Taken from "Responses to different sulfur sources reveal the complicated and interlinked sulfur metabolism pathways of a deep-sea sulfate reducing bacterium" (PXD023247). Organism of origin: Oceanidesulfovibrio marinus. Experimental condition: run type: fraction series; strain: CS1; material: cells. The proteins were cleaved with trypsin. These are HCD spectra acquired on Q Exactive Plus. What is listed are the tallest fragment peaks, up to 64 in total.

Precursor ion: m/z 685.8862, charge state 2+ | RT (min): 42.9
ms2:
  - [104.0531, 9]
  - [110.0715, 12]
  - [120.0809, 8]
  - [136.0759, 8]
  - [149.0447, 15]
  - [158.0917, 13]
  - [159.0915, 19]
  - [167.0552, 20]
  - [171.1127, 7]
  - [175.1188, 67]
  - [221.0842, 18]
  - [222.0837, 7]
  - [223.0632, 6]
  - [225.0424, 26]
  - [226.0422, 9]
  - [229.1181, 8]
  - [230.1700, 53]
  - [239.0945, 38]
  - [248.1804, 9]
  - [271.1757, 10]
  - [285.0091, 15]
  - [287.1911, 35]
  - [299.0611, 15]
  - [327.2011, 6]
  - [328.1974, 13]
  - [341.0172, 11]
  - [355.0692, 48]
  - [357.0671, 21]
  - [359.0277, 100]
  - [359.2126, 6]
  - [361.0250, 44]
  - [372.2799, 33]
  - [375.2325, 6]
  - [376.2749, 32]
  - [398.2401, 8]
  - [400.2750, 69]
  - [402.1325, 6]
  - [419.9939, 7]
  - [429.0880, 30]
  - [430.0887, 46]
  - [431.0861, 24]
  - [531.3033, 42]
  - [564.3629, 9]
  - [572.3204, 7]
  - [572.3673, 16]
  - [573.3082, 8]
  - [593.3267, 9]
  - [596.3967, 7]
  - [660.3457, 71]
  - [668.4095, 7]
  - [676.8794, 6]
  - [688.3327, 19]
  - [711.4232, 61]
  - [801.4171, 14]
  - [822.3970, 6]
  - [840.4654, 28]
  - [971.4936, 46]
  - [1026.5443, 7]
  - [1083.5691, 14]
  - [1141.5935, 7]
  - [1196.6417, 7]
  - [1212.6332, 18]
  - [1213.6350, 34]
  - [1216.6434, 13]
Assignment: (+229.16)-GLPVDEWGIR
Certainty: 0.99
Modified residues: a TMT 6/10/11-plex tag on the N-terminus
Formula: C60[13C]4H100N15[15N]O17
Error: +1.6 ppm
Explained intensity: 43%
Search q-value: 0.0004
Precursor neutral mass: 1369.758 Da
Order taken from the database: P3-V4
Fragment matches:
158.0917	y1-NH3
159.0915	imm(W)
175.1188	y1
230.1700	cleaved tag
271.1757	y2-NH3
287.1911	b1
328.1974	y3-NH3
372.2799	a2
400.2750	b2
531.3033	y4
596.3967	b4
660.3457	y5
676.8794	precursor-H2O²⁺
711.4232	b5
840.4654	b6
971.4936	y8
1026.5443	b7
1083.5691	b8
1196.6417	b9